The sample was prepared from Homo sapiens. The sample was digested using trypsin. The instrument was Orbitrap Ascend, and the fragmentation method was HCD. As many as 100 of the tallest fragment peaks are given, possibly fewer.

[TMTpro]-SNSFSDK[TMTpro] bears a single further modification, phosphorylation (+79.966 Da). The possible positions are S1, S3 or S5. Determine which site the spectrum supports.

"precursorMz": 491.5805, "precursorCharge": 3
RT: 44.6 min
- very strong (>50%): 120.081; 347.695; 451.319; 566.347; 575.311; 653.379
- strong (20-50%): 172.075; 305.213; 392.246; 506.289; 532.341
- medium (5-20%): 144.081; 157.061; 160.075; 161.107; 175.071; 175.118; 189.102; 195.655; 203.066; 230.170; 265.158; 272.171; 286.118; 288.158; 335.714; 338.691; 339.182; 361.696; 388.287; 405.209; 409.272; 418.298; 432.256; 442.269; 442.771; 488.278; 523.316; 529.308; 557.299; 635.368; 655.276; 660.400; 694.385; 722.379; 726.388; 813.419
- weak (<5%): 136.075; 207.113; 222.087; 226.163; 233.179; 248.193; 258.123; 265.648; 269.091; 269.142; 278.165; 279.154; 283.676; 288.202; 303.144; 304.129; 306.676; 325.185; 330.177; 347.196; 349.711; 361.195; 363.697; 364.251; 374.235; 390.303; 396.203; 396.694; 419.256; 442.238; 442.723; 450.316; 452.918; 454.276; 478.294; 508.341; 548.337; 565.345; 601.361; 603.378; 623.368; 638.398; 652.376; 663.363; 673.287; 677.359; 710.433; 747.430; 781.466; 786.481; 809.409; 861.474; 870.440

Site = S3; peptide = [TMTpro]-SNS[Phospho]FSDK[TMTpro]. Fits S3, not S1: b1 at 392.246 and b2 at 506.289. ion(s): y3 at 653.379 and b3 at 673.287 | fits: S3 | does not fit: S5.

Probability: 0.99
Peak assignments: {"imm F": 120.081, "y3": 653.379, "y1": 451.319, "y2": 566.347, "b3-H3PO4": 575.311, "b2": 506.289, "tag ion": 305.213, "b1": 392.246, "b4-H3PO4": 722.379, "internal SD": 203.066, "y3-H2O": 635.368, "b2-H2O": 488.278, "b3-H2O": 655.276, "internal SD-CO": 175.071, "b3": 673.287, "y2-H2O": 548.337, "y2²⁺": 283.676, "a2": 478.294, "y1²⁺": 226.163, "a1": 364.251, "b5-H3PO4": 809.409}